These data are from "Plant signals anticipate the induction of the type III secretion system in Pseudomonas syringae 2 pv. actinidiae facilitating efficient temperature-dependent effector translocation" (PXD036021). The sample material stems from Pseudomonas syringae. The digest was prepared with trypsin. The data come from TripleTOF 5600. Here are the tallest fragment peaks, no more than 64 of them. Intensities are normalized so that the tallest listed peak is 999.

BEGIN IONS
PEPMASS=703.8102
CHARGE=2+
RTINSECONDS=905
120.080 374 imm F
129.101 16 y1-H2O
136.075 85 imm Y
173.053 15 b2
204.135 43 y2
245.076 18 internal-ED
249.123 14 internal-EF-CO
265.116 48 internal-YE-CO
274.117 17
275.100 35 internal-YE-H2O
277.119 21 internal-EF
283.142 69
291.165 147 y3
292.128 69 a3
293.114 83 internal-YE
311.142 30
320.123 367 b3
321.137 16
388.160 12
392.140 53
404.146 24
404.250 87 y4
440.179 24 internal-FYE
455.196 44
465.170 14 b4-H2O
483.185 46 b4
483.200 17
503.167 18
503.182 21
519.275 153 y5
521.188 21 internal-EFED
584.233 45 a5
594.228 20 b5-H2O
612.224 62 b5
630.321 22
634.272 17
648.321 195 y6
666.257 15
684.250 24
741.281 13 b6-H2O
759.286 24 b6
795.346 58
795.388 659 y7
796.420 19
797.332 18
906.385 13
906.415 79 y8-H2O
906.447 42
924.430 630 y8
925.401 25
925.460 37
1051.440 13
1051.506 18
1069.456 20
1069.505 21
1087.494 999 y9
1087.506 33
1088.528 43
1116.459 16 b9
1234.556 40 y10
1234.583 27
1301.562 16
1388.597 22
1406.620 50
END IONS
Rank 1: DGFYEFEDLSGK
Confidence: 0.80
Not ruled out: DGFYEFEDISGK, 0.15
The I/L forms fit the peaks equally well.